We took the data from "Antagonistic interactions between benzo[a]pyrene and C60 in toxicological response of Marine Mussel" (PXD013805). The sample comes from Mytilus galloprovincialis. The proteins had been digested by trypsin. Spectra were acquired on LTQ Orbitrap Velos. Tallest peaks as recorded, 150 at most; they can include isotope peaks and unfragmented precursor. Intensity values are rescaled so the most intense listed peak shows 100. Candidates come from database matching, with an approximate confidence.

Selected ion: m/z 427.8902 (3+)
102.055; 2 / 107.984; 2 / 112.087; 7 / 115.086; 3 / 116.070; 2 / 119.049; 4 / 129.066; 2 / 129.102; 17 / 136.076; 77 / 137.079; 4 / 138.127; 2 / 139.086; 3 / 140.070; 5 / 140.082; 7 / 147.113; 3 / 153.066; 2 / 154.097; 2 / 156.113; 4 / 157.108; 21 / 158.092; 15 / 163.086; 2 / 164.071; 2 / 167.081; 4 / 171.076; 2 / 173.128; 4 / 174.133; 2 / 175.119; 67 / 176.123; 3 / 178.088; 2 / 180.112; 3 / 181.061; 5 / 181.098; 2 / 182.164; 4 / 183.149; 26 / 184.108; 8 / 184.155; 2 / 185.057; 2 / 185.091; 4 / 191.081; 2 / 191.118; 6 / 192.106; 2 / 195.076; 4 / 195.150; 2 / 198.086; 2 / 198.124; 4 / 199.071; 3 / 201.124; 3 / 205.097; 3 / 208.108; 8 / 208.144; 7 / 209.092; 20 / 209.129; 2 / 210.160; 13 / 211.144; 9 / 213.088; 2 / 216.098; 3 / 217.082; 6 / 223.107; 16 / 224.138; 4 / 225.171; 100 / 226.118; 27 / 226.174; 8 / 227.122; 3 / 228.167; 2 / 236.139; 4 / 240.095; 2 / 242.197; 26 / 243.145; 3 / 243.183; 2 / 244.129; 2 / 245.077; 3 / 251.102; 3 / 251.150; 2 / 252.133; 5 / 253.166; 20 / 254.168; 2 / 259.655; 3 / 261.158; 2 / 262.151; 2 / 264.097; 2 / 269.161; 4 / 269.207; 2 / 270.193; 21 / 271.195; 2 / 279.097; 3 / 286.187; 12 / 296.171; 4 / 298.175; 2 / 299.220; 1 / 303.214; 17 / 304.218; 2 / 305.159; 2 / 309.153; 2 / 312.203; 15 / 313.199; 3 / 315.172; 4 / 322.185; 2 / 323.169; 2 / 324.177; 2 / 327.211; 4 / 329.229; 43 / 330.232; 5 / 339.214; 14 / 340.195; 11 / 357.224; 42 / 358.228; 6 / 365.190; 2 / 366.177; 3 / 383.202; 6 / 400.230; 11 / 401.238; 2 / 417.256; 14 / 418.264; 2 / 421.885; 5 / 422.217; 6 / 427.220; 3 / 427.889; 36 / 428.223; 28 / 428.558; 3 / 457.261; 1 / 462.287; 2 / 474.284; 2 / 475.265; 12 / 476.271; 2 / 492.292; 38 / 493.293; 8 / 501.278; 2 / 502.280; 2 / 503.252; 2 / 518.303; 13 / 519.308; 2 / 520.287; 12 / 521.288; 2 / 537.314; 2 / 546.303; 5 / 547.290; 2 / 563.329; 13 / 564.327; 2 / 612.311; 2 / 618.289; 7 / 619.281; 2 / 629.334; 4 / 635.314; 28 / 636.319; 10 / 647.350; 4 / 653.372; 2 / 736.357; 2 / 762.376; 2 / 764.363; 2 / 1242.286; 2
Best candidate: RLSYDETNKR
Reliability: confident
Mods: none
Calculated monoisotopic mass: 1280.6473 Da
Explained intensity: 60%
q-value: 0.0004
Protein's organism: Mytilus galloprovincialis
Precursor neutral mass: 1280.649 Da
Order not fixed by the main ion series: R1-L2
Peak identities: imm. Y 136.076, y1 175.119, a3 329.229, b3 357.224, a4 492.292, prec+++ 427.889, b5 635.314, prec+++ isotope 428.223, a2 242.197, b2 270.193, y1-H2O 157.108, b2-NH3 253.166, y2 303.214, int(SY-CO) 223.107, y1-NH3 158.092, y3 417.256, b3-H2O 339.214, y4 518.303, y2-NH3 286.187, b4 520.287, y3-NH3 400.230, b3-NH3 340.195, b5 isotope 636.319, a4 isotope 493.293, b5-NH3 618.289, imm. R-NH3 112.087, int(DE-CO) 217.082, prec-NH3+++ 422.217, b3 isotope 358.228, a3 isotope 330.232, b4-NH3++ 252.133, prec-H2O+++ 421.885, int(LS-CO) 173.128, imm. Y isotope 137.079, y5 647.350, y5-H2O++ 315.172, y5-H2O 629.334, int(DE) 245.077, int(NK) 243.145, y4++ 259.655, y1 isotope 176.123, int(SY) 251.102, prec+++ 2nd isotope 428.558, int(LS) 201.124, int(TN) 216.098, int(YD) 279.097, b4 isotope 521.288, y4-NH3 501.278, y6 762.376, y5++ 324.177, imm. E 102.055, b2 isotope 271.195, y4 isotope 519.308, b2-NH3 isotope 254.168, y3++ 209.129, a6 736.357, y2 isotope 304.218, y4-NH3 isotope 502.280, b5-H2O++ 309.153, b6 764.363, int(TN-H2O) 198.086